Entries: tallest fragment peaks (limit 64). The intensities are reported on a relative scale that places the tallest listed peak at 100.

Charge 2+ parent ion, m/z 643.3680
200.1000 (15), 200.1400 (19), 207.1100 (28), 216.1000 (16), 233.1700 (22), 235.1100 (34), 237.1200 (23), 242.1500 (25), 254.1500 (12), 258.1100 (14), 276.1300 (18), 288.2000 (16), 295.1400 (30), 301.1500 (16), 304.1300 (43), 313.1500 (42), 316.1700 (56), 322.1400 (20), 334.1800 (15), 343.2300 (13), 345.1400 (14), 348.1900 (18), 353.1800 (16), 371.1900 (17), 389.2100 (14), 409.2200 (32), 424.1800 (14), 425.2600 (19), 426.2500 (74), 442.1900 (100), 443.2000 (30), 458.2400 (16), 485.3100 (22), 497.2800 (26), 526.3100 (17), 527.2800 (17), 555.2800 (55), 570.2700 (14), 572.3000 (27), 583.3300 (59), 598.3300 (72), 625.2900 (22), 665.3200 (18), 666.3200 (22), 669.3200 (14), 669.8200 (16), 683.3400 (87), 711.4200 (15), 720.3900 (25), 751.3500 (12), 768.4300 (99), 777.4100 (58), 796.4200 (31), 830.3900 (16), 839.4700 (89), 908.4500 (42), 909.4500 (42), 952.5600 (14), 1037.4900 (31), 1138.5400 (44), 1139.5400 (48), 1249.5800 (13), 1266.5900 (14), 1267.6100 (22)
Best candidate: VSFIAGITAPPGR
Confidence: 0.99
Runners-up: none close
Chemical formula: C59H96N16O16
Precursor error: +1.9 ppm
Matched intensity: 27%
Protein: Succinate--CoA ligase [ADP/GDP-forming] subunit alpha, mitochondrial (Suclg1, P13086)
Residues: 283-295
Species: Rattus norvegicus
Measured neutral mass: 1284.721 Da
Termini: one end was not made by the enzyme
Order taken from the database: V1-F3, P10-R13
Annotation: 242.1500: int(IAG); 316.1700: b3-18; 334.1800: b3; 348.1900: int(SFI); 409.2200: y4-17; 426.2500: y4; 497.2800: y5; 598.3300: y6; 711.4200: y7; 768.4300: y8; 839.4700: y9; 952.5600: y10

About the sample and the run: The specimen is from Rattus norvegicus. Proteins were cut into peptides with trypsin. Analysis was carried out on Q Exactive HF-X.